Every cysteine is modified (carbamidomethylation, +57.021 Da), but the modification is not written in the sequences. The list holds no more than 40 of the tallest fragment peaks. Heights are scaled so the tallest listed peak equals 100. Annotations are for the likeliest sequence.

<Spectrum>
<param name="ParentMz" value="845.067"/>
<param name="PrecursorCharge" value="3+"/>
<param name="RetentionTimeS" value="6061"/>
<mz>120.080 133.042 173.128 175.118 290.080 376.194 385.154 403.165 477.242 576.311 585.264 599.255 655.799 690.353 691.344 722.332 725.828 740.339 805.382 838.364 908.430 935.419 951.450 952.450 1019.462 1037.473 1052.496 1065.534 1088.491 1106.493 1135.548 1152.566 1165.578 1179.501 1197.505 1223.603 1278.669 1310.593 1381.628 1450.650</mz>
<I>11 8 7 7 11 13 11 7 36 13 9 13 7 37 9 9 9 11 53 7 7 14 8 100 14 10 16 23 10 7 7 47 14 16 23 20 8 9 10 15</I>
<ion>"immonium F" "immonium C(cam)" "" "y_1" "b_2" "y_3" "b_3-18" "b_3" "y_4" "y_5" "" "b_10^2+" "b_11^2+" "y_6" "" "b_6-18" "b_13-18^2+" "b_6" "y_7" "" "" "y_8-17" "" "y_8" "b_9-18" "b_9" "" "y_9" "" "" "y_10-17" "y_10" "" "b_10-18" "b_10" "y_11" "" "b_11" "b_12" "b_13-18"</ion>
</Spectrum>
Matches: {"ECLLSHPEACLASLFDNVTSNR": 0.99}
PTMs: only the fixed ones
Formula: C106H169N31O37S2
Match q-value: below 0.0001
Protein match: Bacterial alpha-2-macroglobulin MG10 domain-containing protein (TGME49_288000, S8EWM8)
Residues: 788-809
Species: Toxoplasma gondii

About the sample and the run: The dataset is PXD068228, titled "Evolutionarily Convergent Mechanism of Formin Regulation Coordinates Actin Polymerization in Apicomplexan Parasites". Species sampled: Toxoplasma gondii ME49. Conditions of this sample: strain: ME49; extract: in-gel tryptic digest. Digestion enzyme: trypsin. Instrument | Orbitrap Eclipse.